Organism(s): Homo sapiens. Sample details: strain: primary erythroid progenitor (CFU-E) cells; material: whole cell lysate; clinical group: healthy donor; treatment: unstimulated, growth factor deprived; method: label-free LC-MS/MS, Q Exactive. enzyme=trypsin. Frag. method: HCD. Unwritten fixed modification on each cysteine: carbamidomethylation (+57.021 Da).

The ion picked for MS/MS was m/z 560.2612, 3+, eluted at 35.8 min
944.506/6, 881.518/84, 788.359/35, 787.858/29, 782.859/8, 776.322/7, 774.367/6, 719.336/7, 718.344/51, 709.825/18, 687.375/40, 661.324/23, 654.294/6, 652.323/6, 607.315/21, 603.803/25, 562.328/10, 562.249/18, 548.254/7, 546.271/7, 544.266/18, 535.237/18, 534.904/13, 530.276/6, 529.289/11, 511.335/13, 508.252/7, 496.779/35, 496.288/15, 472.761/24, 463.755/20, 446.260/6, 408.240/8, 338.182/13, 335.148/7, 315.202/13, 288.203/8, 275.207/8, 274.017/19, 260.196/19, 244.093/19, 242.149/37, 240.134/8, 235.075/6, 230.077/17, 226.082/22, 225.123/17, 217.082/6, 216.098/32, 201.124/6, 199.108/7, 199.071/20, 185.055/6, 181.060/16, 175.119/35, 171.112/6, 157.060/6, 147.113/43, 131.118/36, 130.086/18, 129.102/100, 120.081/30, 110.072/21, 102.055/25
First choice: NENDFDEKSERPAK (confidence 99%)
Modified residues: none
Elemental formula: C69H107N21O28
Calculated mass: 1677.7594 Da
Precursor error: +1.4 ppm
Share of listed intensity explained: 44%
Backbone bonds with an ion: 10 of 13
From protein: Mesoderm induction early response protein 1 (MIER1, Q8N108)
Location: 464-477
Assigned peaks:
147.113: y1
315.202: y3
687.375: y6
408.240: y7++
944.506: y8
472.761: y8++
530.276: y9++
603.803: y10++
661.324: y11++
718.344: y12++
782.859: y13++
244.093: b2
129.102: y1-H2O
130.086: y1-NH3
201.124: y2-NH3
463.755: y8-H2O++
652.323: y11-H2O++
709.825: y12-NH3++
226.082: b2-H2O
216.098: a2
102.055: E immonium
120.081: F immonium